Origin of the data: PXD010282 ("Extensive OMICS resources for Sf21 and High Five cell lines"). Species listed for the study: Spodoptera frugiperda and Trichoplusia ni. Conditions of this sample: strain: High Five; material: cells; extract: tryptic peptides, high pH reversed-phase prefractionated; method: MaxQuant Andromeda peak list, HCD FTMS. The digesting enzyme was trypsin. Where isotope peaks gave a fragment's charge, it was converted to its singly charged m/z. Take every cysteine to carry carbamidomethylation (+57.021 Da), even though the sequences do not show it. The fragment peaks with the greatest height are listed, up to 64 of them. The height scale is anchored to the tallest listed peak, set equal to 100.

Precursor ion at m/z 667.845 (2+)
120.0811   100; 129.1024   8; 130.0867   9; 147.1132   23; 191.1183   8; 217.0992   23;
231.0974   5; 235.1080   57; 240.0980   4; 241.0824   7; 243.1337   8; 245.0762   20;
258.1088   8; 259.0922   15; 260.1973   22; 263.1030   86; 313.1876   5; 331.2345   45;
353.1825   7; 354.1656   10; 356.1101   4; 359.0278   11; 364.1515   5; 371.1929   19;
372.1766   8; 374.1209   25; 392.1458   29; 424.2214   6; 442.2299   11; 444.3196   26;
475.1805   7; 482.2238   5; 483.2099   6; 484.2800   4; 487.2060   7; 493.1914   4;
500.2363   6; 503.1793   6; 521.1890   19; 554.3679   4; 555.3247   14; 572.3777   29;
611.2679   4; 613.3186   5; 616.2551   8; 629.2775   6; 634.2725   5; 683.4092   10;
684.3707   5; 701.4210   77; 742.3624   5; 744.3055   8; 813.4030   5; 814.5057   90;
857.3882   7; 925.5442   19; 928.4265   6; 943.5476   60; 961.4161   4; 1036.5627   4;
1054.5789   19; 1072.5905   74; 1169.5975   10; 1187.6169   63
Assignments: 147.1132: y1; 260.1973: y2; 331.2345: y3; 444.3196: y4; 572.3777: y5; 701.4210: y6; 814.5057: y7; 943.5476: y8; 1072.5905: y9; 1187.6169: y10; 263.1030: b2; 392.1458: b3; 521.1890: b4; 634.2725: b5; 129.1024: y1-18; 130.0867: y1-17; 683.4092: y6-18; 925.5442: y8-18; 1054.5789: y9-18; 1169.5975: y10-18; 503.1793: b4-18; 235.1080: a2; 364.1515: a3; 493.1914: a4; 231.0974: internal EE-28; 240.0980: internal EQ-18; 241.0824: internal EE-18; 243.1337: internal EL; 245.0762: internal DE; 258.1088: internal EQ; 259.0922: internal EE; 313.1876: internal QIA; 353.1825: internal LEQ-18; 354.1656: internal EEL-18; 356.1101: internal DEE-18; 371.1929: internal LEQ; 372.1766: internal EEL; 374.1209: internal DEE; 442.2299: internal EQIA; 484.2800: internal LEQI; 487.2060: internal DEEL; 500.2363: internal ELEQ; 120.0811: F immonium
Peptide call: FDEELEQIALK
Match confidence: secure, 99%
Alternative assignments: none in contention
Modified residues: none; Cleavages seen: 10 of 10; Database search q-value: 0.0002; Protein: Translation machinery-associated protein 16 homolog (LOC113494576, A0A7E5VKF7); Location: 80-90; Protein's organism: Trichoplusia ni